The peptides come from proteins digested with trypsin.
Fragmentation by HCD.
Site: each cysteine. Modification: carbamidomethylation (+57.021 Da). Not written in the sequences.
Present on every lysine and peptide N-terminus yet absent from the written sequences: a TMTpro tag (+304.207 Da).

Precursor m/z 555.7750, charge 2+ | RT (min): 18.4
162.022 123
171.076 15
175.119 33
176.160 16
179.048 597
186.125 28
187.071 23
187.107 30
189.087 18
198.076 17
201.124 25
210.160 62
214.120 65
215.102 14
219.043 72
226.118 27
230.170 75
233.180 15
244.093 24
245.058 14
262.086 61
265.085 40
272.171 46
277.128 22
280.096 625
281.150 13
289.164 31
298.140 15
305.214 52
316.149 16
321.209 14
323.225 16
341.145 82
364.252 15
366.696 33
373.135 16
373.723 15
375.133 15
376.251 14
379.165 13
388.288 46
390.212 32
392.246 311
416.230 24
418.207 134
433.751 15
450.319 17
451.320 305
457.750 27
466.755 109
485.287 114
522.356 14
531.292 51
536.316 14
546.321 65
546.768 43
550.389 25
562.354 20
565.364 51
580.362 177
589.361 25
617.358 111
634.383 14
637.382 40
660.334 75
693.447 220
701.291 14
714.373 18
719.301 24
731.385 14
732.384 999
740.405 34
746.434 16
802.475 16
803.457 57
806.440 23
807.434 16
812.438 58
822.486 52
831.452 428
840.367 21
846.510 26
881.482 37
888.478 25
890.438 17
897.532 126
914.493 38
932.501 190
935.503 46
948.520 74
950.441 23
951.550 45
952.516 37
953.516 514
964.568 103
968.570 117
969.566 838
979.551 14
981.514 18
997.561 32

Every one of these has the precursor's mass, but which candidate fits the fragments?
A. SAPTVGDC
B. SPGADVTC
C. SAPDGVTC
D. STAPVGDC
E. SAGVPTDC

Option B: SPGADVTC. In terms of matched b and y ions, the counts are 4 for A, 10 for B, 8 for C, 4 for D and 4 for E.

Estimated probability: 99%
Explained peaks: y1+ at 179.048; internal-AD at 187.071; internal-DV-CO at 187.107; internal-VT at 201.124; internal-DV at 215.102; internal-PGA at 226.118; internal-GAD at 244.093; y2-H2O+ at 262.086; y2+ at 280.096; internal-DVT-H2O at 298.140; tag ion at 305.214; internal-DVT at 316.149; internal-PGAD at 341.145; a1+ at 364.252; y3+ at 379.165; b1+ at 392.246; b3+ at 546.321; parent-H2O++ at 546.768; a4+ at 589.361; b4+ at 617.358; y7-H2O+ at 701.291; b5-H2O+ at 714.373; y7+ at 719.301; b5+ at 732.384; a6+ at 803.457; b6+ at 831.452; b7-H2O+ at 914.493; b7+ at 932.501